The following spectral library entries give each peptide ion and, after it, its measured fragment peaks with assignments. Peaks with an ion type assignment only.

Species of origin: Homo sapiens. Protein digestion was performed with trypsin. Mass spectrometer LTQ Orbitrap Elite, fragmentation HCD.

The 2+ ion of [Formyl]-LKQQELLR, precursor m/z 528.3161
158.093 68 y1-NH3
175.120 502 y1
240.099 111 int. QE-H2O
242.187 54 a2
252.171 695 b2-H2O
257.125 39 int. QQ
258.108 34 int. QE
270.181 62 b2
271.178 98 y2-NH3
288.204 199 y2
368.157 37 int. QQE-H2O
371.194 38 int. QEL
380.230 158 b3-H2O
381.213 54 b3-NH3
384.262 34 y3-NH3
386.168 32 int. QQE
398.241 96 b3
401.288 247 y3
449.263 38 y7-NH3(2+)
457.776 65 y7(2+)
512.321 46 y4-H2O
519.310 157 p-H2O(2+)
530.331 325 y4
640.379 94 y5-H2O
641.364 160 y5-NH3
658.390 725 y5
769.423 488 y6-NH3
786.448 999 y6
Confidence in the match: high, 90%

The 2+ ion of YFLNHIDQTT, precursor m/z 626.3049
120.067 173 y1
120.081 394 immonium F
136.076 999 immonium Y
203.103 128 y2-H2O
221.114 98 y2
223.156 56 int. HI-CO
244.094 89 int. DQ
251.151 70 int. HI
252.110 132 int. NH
283.145 675 a2
311.140 158 b2
357.178 44 int. IDQ
365.194 305 int. LNH
366.175 65 int. HID
478.278 78 int. LNHI
480.221 76 int. NHID
494.239 46 int. HIDQ
512.264 60 int. FLNH
647.332 86 a5
658.301 25 b5-NH3
675.327 94 b5
714.346 23 y6
760.417 33 a6
788.411 56 b6
886.414 26 b7-NH3
903.438 94 b7
1031.499 34 b8
Confidence in the match: very high, 99%